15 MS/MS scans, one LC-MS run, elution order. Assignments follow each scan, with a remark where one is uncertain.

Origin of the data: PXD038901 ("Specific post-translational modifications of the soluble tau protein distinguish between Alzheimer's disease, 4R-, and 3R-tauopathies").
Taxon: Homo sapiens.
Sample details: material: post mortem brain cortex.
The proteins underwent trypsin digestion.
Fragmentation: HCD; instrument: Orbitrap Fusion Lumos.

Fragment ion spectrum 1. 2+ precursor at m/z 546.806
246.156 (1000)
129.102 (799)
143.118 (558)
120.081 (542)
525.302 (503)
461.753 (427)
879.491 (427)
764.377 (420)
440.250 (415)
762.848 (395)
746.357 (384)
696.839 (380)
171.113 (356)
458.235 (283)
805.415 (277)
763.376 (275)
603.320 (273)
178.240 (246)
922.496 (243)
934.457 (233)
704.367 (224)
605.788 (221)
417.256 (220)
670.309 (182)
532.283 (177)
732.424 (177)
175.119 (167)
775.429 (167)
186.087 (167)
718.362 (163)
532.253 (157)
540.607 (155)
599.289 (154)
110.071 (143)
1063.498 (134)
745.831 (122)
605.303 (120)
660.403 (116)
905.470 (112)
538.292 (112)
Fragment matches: {"660.40": "y5", "775.43": "y6", "922.50": "y7", "461.75": "y7^2", "171.11": "b2", "129.10": "y1-H2O", "905.47": "y7-NH3", "143.12": "a2", "538.29": "prec-NH3^2", "120.08": "imm F"}
Best match: AVFDVDKK(+43.01)K
Chance of being right: 0.50
Runners-up: AVFDVDK(+43.01)KK, 0.40

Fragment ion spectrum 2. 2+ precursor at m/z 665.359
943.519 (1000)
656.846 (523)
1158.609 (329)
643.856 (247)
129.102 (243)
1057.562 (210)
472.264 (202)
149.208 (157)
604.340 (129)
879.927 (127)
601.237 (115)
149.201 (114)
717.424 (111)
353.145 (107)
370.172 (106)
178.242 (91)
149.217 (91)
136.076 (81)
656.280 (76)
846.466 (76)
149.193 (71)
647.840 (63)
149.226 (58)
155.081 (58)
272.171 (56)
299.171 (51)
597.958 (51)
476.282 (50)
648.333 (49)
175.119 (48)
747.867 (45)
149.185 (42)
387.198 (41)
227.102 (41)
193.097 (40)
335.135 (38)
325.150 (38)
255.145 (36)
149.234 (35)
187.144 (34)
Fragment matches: {"175.12": "y1", "476.28": "y4", "604.34": "y5", "717.42": "y6", "846.47": "y7", "943.52": "y8", "472.26": "y8^2", "1057.56": "y9", "1158.61": "y10", "387.20": "b3", "255.15": "b2-H2O", "370.17": "b3-NH3", "656.85": "prec-NH3^2", "227.10": "PE internal"}
Best match: (+43.01)-KTNPEIQSTLR
Chance of being right: 0.60
Runners-up: K(+43.01)TNPEIQSTLR, 0.25

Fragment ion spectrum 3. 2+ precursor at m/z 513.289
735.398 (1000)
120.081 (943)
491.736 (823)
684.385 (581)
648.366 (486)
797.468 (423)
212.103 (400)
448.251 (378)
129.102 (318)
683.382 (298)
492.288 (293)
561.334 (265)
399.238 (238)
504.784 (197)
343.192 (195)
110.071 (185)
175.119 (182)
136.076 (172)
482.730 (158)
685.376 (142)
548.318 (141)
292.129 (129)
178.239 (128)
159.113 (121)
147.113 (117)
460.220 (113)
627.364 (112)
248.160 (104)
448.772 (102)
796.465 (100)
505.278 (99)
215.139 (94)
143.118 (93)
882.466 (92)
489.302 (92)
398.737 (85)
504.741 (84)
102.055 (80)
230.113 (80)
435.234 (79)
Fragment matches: {"147.11": "y1", "248.16": "y2", "489.30": "y4", "683.38": "y6", "796.47": "y7", "398.74": "y7^2", "230.11": "b2", "129.10": "y1-H2O", "212.10": "b2-H2O", "110.07": "imm H"}
Best match: (+43.01)-SVIGHLQTK
Chance of being right: 0.90

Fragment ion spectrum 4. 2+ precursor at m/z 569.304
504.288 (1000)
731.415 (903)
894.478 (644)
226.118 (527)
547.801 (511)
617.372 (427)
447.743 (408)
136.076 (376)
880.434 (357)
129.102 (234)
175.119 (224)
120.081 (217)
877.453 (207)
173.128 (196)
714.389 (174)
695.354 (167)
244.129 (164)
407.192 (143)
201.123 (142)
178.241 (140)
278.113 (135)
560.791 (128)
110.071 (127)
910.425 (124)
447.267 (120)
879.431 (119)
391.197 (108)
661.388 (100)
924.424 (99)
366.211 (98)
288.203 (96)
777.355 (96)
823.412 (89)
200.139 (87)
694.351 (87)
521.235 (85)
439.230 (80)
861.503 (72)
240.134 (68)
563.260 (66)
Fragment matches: {"175.12": "y1", "447.27": "y4", "504.29": "y5", "617.37": "y6", "731.42": "y7", "366.21": "y7^2", "894.48": "y8", "447.74": "y8^2", "244.13": "b2", "407.19": "b3", "521.24": "b4", "714.39": "y7-NH3", "877.45": "y8-NH3", "439.23": "y8-NH3^2", "226.12": "b2-H2O", "560.79": "prec-NH3^2", "278.11": "YN internal", "391.20": "LYN internal", "136.08": "imm Y"}
Best match: (+43.01)-SLYNLGGSKR
Chance of being right: 0.90

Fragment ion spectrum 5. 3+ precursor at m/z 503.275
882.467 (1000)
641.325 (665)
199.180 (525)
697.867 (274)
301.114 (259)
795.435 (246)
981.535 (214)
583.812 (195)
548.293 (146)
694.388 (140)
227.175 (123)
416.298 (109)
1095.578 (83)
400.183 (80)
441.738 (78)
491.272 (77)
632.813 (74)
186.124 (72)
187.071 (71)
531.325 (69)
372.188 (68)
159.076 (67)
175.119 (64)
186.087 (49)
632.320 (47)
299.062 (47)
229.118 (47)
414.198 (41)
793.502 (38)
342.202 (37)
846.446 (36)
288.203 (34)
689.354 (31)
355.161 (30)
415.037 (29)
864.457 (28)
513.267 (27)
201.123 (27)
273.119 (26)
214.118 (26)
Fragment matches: {"175.12": "y1", "288.20": "y2", "416.30": "y3", "531.33": "y4", "694.39": "y5", "795.44": "y6", "882.47": "y7", "441.74": "y7^2", "981.54": "y8", "491.27": "y8^2", "1095.58": "y9", "548.29": "y9^2", "583.81": "y10^2", "641.33": "y11^2", "697.87": "y12^2", "227.18": "b2", "342.20": "b3", "864.46": "y7-H2O", "632.32": "y11-H2O^2", "632.81": "y11-NH3^2", "689.35": "y12-NH3^2", "199.18": "a2", "159.08": "DA-CO internal", "186.09": "AN internal", "186.12": "NV-CO internal", "187.07": "DA internal", "201.12": "LD-CO internal", "214.12": "NV internal", "229.12": "LD internal", "301.11": "DAN internal", "372.19": "ANVS internal", "400.18": "DANV internal", "414.20": "LDAN internal"}
Best match: LLDANVSTYDKIR
Chance of being right: 0.99

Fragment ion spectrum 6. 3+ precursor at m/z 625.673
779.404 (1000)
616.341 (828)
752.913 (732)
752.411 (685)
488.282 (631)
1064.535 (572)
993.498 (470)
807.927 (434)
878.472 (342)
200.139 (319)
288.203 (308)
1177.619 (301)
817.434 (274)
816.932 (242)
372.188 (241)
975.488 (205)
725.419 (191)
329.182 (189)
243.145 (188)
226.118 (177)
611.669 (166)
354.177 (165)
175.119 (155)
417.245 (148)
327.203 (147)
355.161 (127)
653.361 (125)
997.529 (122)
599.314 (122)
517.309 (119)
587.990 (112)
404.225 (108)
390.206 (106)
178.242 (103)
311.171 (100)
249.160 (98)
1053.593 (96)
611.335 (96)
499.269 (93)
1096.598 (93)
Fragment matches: {"175.12": "y1", "288.20": "y2", "417.25": "y3", "488.28": "y4", "616.34": "y5", "779.40": "y6", "390.21": "y6^2", "878.47": "y7", "993.50": "y8", "1064.54": "y9", "1177.62": "y10", "653.36": "y11^2", "752.41": "y13^2", "816.93": "y14^2", "243.15": "b2", "372.19": "b3", "997.53": "b9", "499.27": "b9^2", "1096.60": "b10", "599.31": "y5-NH3", "975.49": "y8-H2O", "807.93": "y14-H2O^2", "226.12": "b2-NH3", "354.18": "b3-H2O", "355.16": "b3-NH3", "327.20": "PTK internal", "752.91": "y13^2 isotope", "817.43": "y14^2 isotope"}
Best match: (+43.01)-AKEPTKLADVYQAELR
Chance of being right: 0.70
Runners-up: AK(+43.01)EPTKLADVYQAELR, 0.15

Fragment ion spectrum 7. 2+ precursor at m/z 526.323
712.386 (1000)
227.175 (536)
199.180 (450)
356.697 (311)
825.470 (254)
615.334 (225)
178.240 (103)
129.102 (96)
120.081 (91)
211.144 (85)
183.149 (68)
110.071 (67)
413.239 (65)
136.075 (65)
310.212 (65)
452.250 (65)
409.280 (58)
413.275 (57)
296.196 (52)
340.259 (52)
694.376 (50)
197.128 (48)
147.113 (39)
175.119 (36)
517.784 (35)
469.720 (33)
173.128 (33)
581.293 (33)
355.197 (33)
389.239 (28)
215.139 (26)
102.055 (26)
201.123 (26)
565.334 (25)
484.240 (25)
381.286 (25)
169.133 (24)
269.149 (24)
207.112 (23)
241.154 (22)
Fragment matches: {"389.24": "y3", "615.33": "y5", "712.39": "y6", "356.70": "y6^2", "825.47": "y7", "413.24": "y7^2", "227.18": "b2", "340.26": "b3", "694.38": "y6-H2O", "199.18": "a2", "183.15": "LP-CO internal", "211.14": "LP internal", "355.20": "PEK internal", "452.25": "PPEK internal", "484.24": "PEKE internal", "581.29": "PPEKE internal", "102.06": "imm E"}
Best match: IILPPEKEL
Chance of being right: 0.98

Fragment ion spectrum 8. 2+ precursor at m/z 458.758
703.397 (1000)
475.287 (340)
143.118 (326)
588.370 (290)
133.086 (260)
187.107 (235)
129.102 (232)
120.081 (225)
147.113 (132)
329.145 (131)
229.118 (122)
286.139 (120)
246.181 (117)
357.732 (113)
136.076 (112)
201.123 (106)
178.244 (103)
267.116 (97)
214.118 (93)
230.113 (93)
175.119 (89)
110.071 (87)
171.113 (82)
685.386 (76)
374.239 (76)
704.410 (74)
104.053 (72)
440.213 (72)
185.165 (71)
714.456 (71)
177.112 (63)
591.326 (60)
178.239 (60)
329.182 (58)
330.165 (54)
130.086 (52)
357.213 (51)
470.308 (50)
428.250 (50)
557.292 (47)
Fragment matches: {"147.11": "y1", "246.18": "y2", "374.24": "y3", "475.29": "y4", "588.37": "y5", "703.40": "y6", "214.12": "b2", "329.15": "b3", "129.10": "y1-H2O", "130.09": "y1-NH3", "357.21": "y3-NH3", "685.39": "y6-H2O", "201.12": "ID-CO internal", "229.12": "ID internal", "230.11": "TQ internal", "329.18": "TQV internal", "330.17": "DLT internal"}
Best match: (+43.01)-GIDLTQVK
Chance of being right: 0.85

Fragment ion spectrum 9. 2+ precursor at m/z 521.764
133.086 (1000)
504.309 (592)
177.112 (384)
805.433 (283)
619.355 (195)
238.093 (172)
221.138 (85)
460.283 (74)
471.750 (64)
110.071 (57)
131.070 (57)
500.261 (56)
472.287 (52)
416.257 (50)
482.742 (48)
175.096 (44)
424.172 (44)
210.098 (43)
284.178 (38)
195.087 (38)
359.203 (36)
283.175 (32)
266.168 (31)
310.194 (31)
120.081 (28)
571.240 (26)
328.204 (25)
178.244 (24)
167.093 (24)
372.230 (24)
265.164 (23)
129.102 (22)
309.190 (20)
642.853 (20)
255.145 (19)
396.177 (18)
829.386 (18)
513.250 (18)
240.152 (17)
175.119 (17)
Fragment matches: {"175.12": "y1", "359.20": "y3", "472.29": "y4", "619.36": "y5", "805.43": "y6", "471.75": "y7^2", "238.09": "b2", "424.17": "b3", "571.24": "b4", "255.15": "y2-NH3", "210.10": "a2", "396.18": "a3", "513.25": "prec-NH3^2", "110.07": "imm H", "120.08": "imm F"}
Best match: (+43.01)-GHWFLSPR
Chance of being right: 0.85

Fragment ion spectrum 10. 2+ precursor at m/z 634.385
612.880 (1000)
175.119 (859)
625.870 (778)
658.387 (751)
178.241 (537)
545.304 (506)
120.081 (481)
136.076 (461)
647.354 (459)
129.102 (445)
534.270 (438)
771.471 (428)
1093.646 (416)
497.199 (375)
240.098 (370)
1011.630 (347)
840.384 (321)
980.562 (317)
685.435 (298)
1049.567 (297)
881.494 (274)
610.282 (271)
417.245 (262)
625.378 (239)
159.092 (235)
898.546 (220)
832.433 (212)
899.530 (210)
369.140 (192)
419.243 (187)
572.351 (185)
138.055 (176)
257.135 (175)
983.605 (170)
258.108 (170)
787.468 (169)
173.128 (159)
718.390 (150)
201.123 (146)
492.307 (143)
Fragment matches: {"175.12": "y1", "572.35": "y5", "685.44": "y6", "898.55": "y8", "1011.63": "y9", "257.14": "b2", "881.49": "b8", "980.56": "b9", "1093.65": "b10", "625.38": "prec-H2O^2", "625.87": "prec-NH3^2"}
Best match: (+43.01)-GRLNVLANVIR
Chance of being right: 0.60

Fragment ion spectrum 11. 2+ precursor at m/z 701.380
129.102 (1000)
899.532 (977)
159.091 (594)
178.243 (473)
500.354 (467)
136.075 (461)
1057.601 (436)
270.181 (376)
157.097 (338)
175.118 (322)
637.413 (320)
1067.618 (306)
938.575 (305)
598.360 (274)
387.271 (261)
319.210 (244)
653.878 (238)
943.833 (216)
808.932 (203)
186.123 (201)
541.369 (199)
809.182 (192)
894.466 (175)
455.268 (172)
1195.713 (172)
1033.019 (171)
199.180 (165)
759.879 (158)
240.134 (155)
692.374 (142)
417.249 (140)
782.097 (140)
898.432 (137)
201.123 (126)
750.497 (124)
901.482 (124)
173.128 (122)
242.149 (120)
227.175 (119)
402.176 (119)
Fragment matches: {"541.37": "y5", "899.53": "y8", "1057.60": "y10", "402.18": "b4", "129.10": "y1-H2O", "692.37": "prec-H2O^2", "159.09": "imm W"}
Best match: TGWGTPNFPALLK
Chance of being right: 0.85

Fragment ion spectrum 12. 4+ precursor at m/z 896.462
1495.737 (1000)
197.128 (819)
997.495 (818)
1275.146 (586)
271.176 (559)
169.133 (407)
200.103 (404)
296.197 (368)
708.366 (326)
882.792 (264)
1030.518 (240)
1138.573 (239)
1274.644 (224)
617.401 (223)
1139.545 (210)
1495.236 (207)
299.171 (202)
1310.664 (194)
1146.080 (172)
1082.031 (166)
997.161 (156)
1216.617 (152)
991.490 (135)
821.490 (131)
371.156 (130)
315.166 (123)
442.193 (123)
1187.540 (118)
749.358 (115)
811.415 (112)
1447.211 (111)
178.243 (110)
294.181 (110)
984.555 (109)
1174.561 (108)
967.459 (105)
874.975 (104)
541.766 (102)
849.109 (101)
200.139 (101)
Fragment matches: {"294.18": "y2", "617.40": "y5", "821.49": "y7", "984.56": "y8", "1274.64": "y22^2", "1495.24": "y27^2", "997.16": "y27^3", "200.10": "b3", "299.17": "b4", "708.37": "y12-H2O^2", "271.18": "a4", "296.20": "VPV internal", "371.16": "PGTD internal", "442.19": "PGTDA internal", "1275.15": "y22^2 isotope"}
Best match: AAGVPVVPGTDAPITSLHEAHEFSNTYGFPIIFK
Chance of being right: 0.60

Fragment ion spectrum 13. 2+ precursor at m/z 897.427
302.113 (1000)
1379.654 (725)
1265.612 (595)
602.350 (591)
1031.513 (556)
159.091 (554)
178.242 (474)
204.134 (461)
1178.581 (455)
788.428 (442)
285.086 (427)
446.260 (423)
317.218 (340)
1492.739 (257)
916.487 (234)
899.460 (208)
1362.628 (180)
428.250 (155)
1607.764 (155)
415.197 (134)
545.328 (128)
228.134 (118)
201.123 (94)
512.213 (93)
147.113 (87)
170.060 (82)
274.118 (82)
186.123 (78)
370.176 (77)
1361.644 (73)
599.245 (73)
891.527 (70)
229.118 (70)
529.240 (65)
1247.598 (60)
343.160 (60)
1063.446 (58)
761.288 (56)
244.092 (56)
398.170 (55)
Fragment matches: {"147.11": "y1", "204.13": "y2", "317.22": "y3", "446.26": "y4", "545.33": "y5", "602.35": "y6", "788.43": "y7", "916.49": "y8", "1031.51": "y9", "1178.58": "y10", "1265.61": "y11", "1379.65": "y12", "1492.74": "y13", "1607.76": "y14", "302.11": "b2", "415.20": "b3", "529.24": "b4", "186.12": "y2-H2O", "428.25": "y4-H2O", "899.46": "y8-NH3", "1247.60": "y11-H2O", "1361.64": "y12-H2O", "1362.63": "y12-NH3", "512.21": "b4-NH3", "599.25": "b5-NH3", "274.12": "a2", "201.12": "DI-CO internal", "228.13": "IN internal", "229.12": "DI internal", "244.09": "DQ internal", "343.16": "DIN internal", "159.09": "imm W"}
Best match: WDINSFDQWGVELGK
Chance of being right: 0.99

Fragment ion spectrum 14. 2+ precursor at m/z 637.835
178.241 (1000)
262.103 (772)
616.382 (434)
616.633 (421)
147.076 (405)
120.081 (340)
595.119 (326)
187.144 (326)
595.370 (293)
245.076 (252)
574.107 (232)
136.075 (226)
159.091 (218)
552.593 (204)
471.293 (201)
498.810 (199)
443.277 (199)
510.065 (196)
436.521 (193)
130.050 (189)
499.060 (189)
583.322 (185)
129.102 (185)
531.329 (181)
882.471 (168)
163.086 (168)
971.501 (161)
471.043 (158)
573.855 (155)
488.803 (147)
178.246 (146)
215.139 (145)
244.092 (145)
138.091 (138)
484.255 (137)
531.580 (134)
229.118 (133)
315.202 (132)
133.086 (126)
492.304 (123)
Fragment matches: {"147.08": "y1", "262.10": "y2", "215.14": "b2", "130.05": "y1-NH3", "244.09": "y2-H2O", "245.08": "y2-NH3", "484.26": "b4-H2O", "583.32": "b5-H2O", "882.47": "b8-H2O", "187.14": "a2", "159.09": "imm W"}
Best match: TLWTVLDAIDQ
Chance of being right: 0.80

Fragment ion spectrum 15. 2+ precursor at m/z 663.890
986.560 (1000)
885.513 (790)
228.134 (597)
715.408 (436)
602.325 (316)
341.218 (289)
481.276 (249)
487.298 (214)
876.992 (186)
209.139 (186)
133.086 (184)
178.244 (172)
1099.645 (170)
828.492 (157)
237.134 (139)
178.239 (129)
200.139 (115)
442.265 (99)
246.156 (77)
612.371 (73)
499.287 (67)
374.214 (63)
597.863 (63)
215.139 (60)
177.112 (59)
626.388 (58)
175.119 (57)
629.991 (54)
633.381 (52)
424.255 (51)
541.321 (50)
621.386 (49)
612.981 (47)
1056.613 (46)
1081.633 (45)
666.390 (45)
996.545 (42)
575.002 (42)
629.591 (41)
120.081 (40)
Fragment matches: {"175.12": "y1", "246.16": "y2", "374.21": "y3", "487.30": "y4", "602.33": "y5", "715.41": "y6", "828.49": "y7", "885.51": "y8", "986.56": "y9", "1099.65": "y10", "228.13": "b2", "341.22": "b3", "442.27": "b4", "499.29": "b5", "612.37": "b6", "1081.63": "b10", "541.32": "y10-H2O^2", "597.86": "y11-H2O^2", "424.26": "b4-H2O", "481.28": "b5-H2O", "200.14": "a2", "215.14": "LT internal"}
Best match: (+43.01)-ALLTGLLDLQAR
Chance of being right: 0.85